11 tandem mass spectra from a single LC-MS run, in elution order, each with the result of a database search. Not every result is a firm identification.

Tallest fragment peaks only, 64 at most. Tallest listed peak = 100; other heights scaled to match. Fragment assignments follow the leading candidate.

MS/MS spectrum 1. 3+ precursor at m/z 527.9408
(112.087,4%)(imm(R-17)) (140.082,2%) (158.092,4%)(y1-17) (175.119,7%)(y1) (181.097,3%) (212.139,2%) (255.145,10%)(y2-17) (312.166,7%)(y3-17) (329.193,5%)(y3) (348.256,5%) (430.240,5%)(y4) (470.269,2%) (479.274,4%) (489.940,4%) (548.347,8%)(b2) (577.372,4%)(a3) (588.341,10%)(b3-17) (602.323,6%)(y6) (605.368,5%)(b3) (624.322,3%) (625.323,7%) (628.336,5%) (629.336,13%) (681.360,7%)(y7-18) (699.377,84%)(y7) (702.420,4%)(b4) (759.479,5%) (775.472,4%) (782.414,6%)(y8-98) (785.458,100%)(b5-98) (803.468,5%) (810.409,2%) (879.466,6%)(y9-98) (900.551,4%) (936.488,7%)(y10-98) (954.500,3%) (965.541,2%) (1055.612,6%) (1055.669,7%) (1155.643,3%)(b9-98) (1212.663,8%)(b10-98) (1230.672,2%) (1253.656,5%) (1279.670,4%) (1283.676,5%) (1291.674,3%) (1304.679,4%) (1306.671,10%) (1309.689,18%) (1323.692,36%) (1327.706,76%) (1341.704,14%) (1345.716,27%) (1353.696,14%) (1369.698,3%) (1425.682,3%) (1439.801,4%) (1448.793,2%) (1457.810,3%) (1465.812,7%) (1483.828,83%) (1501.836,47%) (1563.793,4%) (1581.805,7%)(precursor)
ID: (+304.21)-SRGPT(+79.97)PTATGPR (0.99)
Modified residues: a TMTpro tag on the N-terminus and phosphorylation on T5; Elemental formula: C57[13C]7H110N19[15N]2O23P; Mass error: +0.6 ppm; Residues the ladder does not order: S1-R2, T7-A8, G10-P11

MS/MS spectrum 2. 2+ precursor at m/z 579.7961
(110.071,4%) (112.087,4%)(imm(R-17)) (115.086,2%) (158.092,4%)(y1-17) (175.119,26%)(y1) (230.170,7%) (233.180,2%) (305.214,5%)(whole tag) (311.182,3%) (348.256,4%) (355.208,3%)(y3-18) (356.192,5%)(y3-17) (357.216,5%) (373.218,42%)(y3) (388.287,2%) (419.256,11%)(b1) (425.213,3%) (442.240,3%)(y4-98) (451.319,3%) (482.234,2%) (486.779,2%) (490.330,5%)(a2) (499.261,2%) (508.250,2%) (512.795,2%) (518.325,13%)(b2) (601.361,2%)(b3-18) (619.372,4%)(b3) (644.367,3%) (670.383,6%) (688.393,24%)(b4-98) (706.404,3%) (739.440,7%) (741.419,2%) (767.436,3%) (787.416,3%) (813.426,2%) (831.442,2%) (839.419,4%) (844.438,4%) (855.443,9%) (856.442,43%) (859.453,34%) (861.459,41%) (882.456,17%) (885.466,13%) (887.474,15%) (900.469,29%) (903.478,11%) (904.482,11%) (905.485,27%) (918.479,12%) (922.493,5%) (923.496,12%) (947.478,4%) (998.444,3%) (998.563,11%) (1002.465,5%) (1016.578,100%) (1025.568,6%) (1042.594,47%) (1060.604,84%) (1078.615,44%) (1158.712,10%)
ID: (+304.21)-NVTS(+79.97)PTR (0.95)
Modified residues: a TMTpro tag on the N-terminus and phosphorylation on S4; Elemental formula: C39[13C]7H81N12[15N]2O18P; Mass error: +0.9 ppm; Residues the ladder does not order: P5-T6

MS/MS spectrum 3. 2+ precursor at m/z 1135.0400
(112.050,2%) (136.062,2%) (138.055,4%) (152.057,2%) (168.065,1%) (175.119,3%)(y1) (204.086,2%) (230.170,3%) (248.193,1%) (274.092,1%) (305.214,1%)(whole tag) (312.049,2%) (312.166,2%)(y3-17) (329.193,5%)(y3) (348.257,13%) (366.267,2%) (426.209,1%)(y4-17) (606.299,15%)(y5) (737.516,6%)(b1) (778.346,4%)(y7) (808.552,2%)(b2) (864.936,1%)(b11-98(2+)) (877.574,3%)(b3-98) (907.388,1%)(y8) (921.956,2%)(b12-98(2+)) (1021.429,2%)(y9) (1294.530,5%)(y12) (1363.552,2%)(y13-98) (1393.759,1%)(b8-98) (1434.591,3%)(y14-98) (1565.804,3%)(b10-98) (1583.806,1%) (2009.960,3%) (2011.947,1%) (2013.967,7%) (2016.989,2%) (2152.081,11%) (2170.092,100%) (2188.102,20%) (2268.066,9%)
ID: (+304.21)-K(+304.21)AS(+79.97)GSENEGDYNPGR (0.98)
Modified residues: a TMTpro tag on the N-terminus, a TMTpro tag on K1 and phosphorylation on S3; Elemental formula: C79[13C]14H148N23[15N]4O36P; Mass error: -0.6 ppm; Residues the ladder does not order: G4-E6, G9-D10, Y11-N12, P13-G14

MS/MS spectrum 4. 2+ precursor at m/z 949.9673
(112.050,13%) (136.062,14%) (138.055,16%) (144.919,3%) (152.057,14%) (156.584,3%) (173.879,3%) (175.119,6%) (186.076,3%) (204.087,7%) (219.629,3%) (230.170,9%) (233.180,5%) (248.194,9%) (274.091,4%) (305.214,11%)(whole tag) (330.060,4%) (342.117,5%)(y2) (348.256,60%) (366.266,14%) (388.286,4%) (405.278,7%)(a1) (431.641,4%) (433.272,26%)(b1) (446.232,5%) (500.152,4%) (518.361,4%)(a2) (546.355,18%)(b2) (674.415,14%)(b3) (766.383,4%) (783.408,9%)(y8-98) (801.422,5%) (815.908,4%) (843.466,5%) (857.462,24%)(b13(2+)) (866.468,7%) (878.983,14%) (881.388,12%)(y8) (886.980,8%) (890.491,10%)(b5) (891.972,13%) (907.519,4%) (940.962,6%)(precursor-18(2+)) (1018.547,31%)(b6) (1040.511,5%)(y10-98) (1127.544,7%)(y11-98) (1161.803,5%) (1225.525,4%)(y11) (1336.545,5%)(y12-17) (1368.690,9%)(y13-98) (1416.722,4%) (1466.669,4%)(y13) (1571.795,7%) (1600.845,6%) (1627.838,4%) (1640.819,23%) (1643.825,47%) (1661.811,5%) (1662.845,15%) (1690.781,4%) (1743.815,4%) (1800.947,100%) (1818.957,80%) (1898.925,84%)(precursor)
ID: (+304.21)-QLQSEQPQTAAARS(+79.97) (0.95)
Modified residues: a TMTpro tag on the N-terminus and phosphorylation on S14; Elemental formula: C69[13C]7H129N22[15N]2O30P; Mass error: -1.0 ppm; Residues the ladder does not order: S4-E5, P7-A12

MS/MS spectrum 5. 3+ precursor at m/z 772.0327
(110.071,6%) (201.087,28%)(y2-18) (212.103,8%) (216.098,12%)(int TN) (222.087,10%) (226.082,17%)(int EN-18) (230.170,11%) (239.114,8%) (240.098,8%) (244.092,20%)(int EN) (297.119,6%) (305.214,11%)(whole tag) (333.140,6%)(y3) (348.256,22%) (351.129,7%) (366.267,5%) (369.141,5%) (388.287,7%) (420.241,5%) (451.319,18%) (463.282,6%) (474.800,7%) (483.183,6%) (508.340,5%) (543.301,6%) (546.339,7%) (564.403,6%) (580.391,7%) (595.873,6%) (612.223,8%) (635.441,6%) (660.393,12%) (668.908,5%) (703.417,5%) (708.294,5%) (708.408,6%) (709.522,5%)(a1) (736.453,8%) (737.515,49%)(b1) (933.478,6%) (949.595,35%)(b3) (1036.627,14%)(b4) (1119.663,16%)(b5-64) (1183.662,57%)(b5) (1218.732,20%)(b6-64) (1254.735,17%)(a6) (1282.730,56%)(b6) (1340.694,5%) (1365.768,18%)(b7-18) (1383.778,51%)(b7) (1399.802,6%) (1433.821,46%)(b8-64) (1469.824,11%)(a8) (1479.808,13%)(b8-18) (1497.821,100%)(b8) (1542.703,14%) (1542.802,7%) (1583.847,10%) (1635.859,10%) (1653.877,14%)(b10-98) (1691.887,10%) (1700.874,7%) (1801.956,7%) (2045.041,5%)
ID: (+304.21)-K(+304.21)PDSM(+15.99)VTNSS(+79.97)TENEA (0.55) / (+304.21)-K(+304.21)PDSM(+15.99)VTNS(+79.97)STENEA (0.35) / (+304.21)-K(+304.21)PDSM(+15.99)VTNSST(+79.97)ENEA (0.10)
The site of the modification is ambiguous.

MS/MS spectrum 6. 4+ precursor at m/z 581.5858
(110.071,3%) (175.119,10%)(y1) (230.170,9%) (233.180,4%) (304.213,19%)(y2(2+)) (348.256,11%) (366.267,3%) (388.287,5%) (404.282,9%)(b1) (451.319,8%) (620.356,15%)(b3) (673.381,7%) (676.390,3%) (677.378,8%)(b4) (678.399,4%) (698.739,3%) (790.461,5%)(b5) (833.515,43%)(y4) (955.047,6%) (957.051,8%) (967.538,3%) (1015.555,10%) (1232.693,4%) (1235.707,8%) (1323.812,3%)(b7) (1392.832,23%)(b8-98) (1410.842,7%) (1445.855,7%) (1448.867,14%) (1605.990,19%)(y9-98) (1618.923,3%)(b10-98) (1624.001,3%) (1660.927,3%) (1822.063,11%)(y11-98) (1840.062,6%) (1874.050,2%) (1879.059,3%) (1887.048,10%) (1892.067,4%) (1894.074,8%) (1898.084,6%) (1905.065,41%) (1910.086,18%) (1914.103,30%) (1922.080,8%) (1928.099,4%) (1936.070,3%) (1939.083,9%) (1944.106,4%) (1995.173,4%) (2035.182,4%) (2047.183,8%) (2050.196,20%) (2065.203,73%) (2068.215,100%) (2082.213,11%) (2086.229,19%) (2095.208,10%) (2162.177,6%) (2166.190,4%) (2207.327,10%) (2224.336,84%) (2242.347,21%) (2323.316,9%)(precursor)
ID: (+304.21)-VTDGITK(+304.21)S(+79.97)PEK(+304.21)R (0.98)
Modified residues: a TMTpro tag on the N-terminus, a TMTpro tag on K7, phosphorylation on S8 and a TMTpro tag on K11; Elemental formula: C80[13C]21H175N20[15N]6O32P; Mass error: +0.5 ppm; Residues the ladder does not order: T2-D3, T6-K7, P9-E10

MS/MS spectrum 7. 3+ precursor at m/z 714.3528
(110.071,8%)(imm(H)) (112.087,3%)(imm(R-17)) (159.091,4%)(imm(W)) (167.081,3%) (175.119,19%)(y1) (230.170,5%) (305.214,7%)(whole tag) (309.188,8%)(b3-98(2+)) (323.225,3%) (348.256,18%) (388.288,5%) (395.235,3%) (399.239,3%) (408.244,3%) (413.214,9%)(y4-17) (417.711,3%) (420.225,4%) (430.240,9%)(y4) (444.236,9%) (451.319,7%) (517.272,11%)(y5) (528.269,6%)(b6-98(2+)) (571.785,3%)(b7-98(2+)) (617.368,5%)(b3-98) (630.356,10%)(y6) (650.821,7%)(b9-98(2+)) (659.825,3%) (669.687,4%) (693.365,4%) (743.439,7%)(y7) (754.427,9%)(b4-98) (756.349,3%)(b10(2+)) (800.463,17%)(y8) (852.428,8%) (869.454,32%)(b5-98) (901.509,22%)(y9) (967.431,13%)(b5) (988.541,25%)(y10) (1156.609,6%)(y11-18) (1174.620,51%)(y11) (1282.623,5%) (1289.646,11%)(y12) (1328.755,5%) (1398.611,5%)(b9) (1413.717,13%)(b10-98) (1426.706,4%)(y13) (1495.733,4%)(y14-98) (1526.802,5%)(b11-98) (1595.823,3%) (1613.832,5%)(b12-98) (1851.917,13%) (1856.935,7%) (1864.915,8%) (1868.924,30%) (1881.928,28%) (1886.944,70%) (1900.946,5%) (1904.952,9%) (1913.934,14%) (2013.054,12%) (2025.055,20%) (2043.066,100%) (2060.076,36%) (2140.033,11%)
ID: (+304.21)-RSS(+79.97)HDWSTGLLSPSAR (0.55) / (+304.21)-RS(+79.97)SHDWSTGLLSPSAR (0.45)
The site of the modification is ambiguous.

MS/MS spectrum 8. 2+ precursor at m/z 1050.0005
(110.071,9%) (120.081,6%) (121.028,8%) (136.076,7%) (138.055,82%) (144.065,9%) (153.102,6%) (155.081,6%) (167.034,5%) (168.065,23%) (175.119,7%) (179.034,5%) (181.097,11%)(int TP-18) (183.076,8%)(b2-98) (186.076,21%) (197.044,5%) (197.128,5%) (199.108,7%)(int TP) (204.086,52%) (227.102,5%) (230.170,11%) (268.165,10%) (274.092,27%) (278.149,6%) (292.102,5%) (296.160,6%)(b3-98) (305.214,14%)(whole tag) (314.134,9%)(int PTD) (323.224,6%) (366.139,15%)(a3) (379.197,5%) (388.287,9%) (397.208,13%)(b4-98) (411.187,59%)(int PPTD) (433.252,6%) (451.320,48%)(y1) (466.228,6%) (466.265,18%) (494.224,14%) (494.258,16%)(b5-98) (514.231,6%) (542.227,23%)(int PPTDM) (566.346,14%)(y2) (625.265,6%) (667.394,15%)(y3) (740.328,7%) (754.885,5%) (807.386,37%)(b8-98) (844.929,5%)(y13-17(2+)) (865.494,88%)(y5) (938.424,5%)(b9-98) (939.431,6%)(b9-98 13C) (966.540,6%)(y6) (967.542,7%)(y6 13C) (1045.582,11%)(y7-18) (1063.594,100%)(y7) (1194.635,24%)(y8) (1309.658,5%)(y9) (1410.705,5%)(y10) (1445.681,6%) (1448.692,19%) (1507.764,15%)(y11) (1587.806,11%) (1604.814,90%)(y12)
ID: (+42.01)-S(+79.97)ALTPPTDMPTPTTDK(+304.21) (0.95)
Modified residues: acetylation on the N-terminus, phosphorylation on S1 and a TMTpro tag on K16; Elemental formula: C81[13C]7H145N18[15N]2O34PS; Mass error: -0.1 ppm; Residues the ladder does not order: S1-T4, P12-T13

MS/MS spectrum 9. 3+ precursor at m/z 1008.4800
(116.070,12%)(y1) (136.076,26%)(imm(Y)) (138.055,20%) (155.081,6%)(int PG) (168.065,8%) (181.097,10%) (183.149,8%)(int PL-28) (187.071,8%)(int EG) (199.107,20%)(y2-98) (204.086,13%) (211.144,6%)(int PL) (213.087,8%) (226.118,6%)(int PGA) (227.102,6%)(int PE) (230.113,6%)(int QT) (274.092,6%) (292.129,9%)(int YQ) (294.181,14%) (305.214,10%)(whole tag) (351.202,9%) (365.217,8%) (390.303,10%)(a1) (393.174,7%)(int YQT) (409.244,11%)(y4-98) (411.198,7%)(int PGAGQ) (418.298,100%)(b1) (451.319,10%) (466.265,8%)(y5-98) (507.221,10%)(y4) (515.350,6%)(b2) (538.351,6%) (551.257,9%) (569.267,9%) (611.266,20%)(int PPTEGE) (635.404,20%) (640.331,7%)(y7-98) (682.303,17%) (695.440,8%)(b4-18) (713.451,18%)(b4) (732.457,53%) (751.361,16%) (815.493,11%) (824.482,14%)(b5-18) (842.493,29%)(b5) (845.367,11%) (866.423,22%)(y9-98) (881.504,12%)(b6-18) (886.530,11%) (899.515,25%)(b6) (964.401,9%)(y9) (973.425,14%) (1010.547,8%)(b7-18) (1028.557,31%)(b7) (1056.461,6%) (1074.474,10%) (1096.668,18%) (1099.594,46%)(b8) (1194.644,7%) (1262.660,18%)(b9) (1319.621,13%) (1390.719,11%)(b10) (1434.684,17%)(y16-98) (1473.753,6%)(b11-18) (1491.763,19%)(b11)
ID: (+304.21)-LPPTEGEAYQTPGAGQGTPESSGPLT(+79.97)P (0.95)
Modified residues: a TMTpro tag on the N-terminus and phosphorylation on T26; Elemental formula: C122[13C]7H201N30[15N]2O49P; Mass error: +1.6 ppm; Residues the ladder does not order: P3-T4, P12-T18, P19-G23, P24-T26

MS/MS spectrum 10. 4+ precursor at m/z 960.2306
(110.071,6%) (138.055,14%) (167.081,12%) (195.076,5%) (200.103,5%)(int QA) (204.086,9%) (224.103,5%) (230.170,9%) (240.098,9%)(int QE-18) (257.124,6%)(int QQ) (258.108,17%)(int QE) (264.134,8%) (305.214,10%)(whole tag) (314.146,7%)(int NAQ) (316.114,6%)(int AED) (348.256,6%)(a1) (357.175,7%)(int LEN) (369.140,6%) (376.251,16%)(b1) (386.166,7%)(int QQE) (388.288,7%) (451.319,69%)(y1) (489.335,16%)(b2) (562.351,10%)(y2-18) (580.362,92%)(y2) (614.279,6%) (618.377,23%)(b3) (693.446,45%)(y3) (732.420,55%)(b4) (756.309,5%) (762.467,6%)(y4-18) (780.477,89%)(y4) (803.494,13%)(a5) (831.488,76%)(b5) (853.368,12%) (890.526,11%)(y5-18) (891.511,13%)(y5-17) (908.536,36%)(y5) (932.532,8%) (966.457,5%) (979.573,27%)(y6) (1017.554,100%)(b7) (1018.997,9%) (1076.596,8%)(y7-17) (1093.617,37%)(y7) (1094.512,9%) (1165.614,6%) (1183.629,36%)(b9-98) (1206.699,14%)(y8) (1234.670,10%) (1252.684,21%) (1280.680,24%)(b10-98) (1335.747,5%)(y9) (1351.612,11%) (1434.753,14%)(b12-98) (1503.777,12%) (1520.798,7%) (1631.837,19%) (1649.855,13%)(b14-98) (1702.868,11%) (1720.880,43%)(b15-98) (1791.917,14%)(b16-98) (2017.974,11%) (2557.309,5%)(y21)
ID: (+304.21)-ALENVEGPS(+79.97)PPGSQAAEDLQQEINAQSLEK(+304.21) (0.98)
Modified residues: a TMTpro tag on the N-terminus, phosphorylation on S9 and a TMTpro tag on K30; Elemental formula: C148[13C]14H264N39[15N]4O61P; Mass error: -0.9 ppm; Residues the ladder does not order: E6-G7, P8-S9, P10-Q21

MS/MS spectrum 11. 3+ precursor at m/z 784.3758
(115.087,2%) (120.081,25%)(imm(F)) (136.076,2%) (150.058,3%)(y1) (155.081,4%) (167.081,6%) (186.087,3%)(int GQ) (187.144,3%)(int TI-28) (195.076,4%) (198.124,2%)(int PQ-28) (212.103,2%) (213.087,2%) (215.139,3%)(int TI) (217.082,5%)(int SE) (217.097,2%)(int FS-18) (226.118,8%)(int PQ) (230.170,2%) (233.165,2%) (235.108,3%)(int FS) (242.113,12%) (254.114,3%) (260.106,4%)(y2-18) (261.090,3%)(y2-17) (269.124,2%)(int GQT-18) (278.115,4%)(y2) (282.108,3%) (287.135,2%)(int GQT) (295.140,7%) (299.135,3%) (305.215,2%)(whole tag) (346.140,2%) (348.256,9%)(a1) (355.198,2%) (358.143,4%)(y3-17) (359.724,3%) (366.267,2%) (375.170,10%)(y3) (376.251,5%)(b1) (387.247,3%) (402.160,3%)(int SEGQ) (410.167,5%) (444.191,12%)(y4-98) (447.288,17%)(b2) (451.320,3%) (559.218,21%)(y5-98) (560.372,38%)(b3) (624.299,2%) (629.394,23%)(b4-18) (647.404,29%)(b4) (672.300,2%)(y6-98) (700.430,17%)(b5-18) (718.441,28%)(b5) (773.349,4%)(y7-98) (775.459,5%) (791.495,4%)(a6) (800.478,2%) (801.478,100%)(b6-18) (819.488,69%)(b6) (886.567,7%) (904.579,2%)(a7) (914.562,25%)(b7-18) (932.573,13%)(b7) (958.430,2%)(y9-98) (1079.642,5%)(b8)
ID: (+304.21)-AALSATIFSEGQTLDS(+79.97)PQM (0.95)
Modified residues: a TMTpro tag on the N-terminus and phosphorylation on S16; Elemental formula: C92[13C]7H161N22[15N]2O37PS; Mass error: -1.4 ppm; Residues the ladder does not order: S9-S16

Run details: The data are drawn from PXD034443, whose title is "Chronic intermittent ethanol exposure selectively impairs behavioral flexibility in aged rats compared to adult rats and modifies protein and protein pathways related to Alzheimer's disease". organism=Rattus norvegicus. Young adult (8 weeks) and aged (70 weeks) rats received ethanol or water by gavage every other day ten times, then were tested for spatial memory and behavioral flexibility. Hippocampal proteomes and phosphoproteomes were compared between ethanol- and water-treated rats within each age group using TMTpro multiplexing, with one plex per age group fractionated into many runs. Sample details: material: hippocampus; time: aged (70 weeks old at start); extract: phosphopeptide enrichment; tmt mix: ethanol gavage and water gavage rats; fraction: 5. Protease: trypsin. Instrument | Q Exactive HF.